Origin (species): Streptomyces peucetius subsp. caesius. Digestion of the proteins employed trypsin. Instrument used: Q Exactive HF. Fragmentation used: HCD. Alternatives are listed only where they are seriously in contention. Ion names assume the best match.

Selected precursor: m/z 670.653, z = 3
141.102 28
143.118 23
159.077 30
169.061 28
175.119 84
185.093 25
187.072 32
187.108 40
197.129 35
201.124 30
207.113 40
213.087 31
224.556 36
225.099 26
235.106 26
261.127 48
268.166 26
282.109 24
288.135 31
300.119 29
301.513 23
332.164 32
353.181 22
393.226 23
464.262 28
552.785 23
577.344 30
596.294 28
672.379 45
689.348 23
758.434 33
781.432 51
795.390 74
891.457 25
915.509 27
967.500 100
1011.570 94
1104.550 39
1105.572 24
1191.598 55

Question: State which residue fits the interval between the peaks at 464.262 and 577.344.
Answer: The separation is 113.082, consistent with leucine or isoleucine (L/I) at residue mass 113.084.

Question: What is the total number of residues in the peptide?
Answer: Number of residues: 19.

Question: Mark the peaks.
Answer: 175.119 y1 | 393.226 y3 | 464.262 y4 | 577.344 y5 | 781.432 y7 | 967.500 y9 | 1104.550 y10 | 552.785 y10^2+ | 1191.598 y11 | 596.294 y11^2+ | 689.348 y13^2+ | 795.390 y15^2+ | 187.072 b2 | 169.061 b2-18 | 159.077 a2 | 185.093 internal-SP | 187.108 internal-SV | 207.113 internal-FS-28 | 213.087 internal-PD | 225.099 internal-SH | 235.106 internal-FS | 282.109 internal-SPD-18 | 300.119 internal-SPD

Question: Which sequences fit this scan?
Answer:
1. EGFSPDSVSHGEGFLAAFR 99%